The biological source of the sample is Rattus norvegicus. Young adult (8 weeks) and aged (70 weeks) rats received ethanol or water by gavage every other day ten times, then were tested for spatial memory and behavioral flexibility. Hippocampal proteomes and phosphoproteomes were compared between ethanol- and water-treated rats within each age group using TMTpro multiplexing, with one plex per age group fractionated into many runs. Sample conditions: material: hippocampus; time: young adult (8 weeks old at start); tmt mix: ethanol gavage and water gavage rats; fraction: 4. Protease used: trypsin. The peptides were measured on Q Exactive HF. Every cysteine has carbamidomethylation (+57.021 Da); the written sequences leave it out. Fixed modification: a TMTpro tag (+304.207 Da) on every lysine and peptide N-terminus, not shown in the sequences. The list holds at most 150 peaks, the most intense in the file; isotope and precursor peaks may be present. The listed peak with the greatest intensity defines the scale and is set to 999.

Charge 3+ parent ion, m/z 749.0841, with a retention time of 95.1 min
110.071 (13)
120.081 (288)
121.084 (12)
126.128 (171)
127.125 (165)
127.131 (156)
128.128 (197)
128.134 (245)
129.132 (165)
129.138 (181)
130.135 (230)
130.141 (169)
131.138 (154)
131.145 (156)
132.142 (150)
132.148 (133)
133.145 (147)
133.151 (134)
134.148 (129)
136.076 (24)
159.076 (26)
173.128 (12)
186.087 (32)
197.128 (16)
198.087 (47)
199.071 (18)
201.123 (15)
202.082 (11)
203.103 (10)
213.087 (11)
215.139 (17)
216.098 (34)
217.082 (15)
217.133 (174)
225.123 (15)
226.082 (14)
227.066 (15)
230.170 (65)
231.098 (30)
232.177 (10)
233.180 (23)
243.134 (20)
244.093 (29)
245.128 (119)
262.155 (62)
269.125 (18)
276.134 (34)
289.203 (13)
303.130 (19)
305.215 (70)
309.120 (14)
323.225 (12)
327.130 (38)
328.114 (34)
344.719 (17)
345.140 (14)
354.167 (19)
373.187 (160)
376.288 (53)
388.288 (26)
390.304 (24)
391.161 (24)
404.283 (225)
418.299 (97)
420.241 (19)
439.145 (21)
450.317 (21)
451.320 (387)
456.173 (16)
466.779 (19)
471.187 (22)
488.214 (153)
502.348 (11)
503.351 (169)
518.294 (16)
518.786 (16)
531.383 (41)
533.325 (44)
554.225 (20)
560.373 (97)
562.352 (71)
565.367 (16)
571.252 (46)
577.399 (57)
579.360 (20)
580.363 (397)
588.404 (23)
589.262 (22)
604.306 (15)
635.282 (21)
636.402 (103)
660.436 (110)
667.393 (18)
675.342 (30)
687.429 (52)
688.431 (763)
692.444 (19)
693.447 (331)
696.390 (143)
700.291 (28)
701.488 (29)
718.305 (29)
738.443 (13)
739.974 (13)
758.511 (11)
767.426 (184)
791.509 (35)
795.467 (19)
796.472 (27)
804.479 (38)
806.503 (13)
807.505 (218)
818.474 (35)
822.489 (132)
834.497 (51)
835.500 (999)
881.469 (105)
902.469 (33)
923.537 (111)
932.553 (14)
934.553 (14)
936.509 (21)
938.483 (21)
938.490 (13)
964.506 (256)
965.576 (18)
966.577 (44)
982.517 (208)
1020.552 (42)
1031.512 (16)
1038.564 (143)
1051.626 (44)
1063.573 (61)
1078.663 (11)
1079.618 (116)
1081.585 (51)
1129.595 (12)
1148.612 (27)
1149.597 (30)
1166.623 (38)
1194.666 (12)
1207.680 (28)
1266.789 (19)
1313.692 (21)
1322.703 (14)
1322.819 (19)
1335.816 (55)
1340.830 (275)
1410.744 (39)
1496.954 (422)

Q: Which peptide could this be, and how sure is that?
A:
- VVGQFPFQDTELEK (prob. 99%)

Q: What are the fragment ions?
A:
ion	m/z
y1	451.320
y2	580.363
y3	693.447
y4	822.489
y5	923.537
y6	1038.564
y7	1166.623
y8	1313.692
y9	1410.744
b1	404.283
b2	503.351
b3	560.373
b4	688.431
b5	835.500
b6	932.553
b7	1079.618
b8	1207.680
b9	1322.703
y2-18	562.352
y4-18	804.479
y6-18	1020.552
y7-18	1148.612
y7-17	1149.597
b5-17	818.474
a1	376.288
a4	660.436
a5	807.505
a7	1051.626
internal GQ	186.087
internal DT-18	199.071
internal TE-28	203.103
internal TE-18	213.087
internal EL-28	215.139
internal QD-28	216.098
internal DT	217.082
internal FP-28	217.133
internal EL-18	225.123
internal TE	231.098
internal EL	243.134
internal QD	244.093
internal FP	245.128
internal QF	276.134
internal QDT-18	327.130
internal QDT	345.140
internal QFP	373.187
internal FQD	391.161
internal PFQD	488.214
internal PFQDT	589.262
internal PFQDTE	718.305
imm(F)	120.081
intact tag	305.215
tag reporter	126.128
tag reporter	127.125
tag reporter	127.131
tag reporter	128.128
tag reporter	128.134
tag reporter	129.132
tag reporter	129.138
tag reporter	130.135
tag reporter	130.141
tag reporter	131.138
tag reporter	131.145
tag reporter	132.142
tag reporter	132.148
tag reporter	133.145
tag reporter	133.151
tag reporter	134.148
imm(F) iso1	121.084

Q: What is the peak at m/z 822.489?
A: The ion y4 accounts for m/z 822.489: the last 4 residues (ELEK), charge 1+.

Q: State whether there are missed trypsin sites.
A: Zero.

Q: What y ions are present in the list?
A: y1, y2, y3, y4, y5, y6, y7, y8 and y9.